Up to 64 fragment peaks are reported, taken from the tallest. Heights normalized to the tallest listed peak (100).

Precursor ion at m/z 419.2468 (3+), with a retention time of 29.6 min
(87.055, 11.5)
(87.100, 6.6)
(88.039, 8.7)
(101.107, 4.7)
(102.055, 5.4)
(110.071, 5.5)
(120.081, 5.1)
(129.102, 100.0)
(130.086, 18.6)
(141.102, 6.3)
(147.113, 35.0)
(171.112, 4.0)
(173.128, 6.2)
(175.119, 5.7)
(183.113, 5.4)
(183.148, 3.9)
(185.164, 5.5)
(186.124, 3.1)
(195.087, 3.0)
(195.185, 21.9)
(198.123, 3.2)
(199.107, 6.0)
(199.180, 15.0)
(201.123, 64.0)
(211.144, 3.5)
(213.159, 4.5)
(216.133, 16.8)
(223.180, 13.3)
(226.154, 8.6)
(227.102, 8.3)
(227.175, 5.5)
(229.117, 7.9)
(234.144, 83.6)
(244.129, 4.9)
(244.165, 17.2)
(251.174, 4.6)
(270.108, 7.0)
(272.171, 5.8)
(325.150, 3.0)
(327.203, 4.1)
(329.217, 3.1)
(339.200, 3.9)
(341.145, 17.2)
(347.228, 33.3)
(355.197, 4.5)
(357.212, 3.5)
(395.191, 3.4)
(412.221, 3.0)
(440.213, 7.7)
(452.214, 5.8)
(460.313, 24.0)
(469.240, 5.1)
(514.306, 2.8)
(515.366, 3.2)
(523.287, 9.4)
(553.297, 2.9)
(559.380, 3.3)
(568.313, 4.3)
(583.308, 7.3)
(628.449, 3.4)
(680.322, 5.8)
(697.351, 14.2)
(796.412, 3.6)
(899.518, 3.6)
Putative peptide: DLKPENVLISK (high, 99%)
Formula: C56H98N14O18
Theoretical neutral mass: 1254.7184 Da
Share of listed intensity explained: 76%
Protein match: Serine/threonine-protein kinase PTK2/STK2 (PTK2, P47116)
Protein's organism: Saccharomyces cerevisiae
Order not shown by the fragments: D1-L2, P4-E5
Fragment assignments: 87.055 is Imm-N, 88.039 is a1, 101.107 is Imm-K, 102.055 is Imm-E, 129.102 is y1-H2O, 130.086 is y1-NH3, 147.113 is y1, 185.164 is int VL-CO, 199.107 is int PE-CO, 199.180 is int LI-CO, 201.123 is a2, 213.159 is int VL, 216.133 is y2-H2O, 226.154 is int KP, 227.102 is int PE, 227.175 is int LI, 229.117 is b2, 234.144 is y2, 327.203 is int NVL, 329.217 is a3, 339.200 is b3-H2O, 341.145 is int PEN, 347.228 is y3, 355.197 is int KPE, 357.212 is b3, 440.213 is int PENV, 460.313 is y4, 469.240 is int KPEN, 514.306 is y9²⁺, 553.297 is int PENVL, 559.380 is y5, 583.308 is b5, 680.322 is b6-NH3, 697.351 is b6, 796.412 is b7, 899.518 is y8

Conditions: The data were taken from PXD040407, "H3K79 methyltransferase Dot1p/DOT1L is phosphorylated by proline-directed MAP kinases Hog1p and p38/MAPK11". Organism: Saccharomyces cerevisiae. Peptides analysed by nano-LC-MS/MS with HCD on an Orbitrap (Q Exactive). Sample details: material: purified Dot1p protein (gel band). Protein cleavage by trypsin. Measured on Q Exactive HF.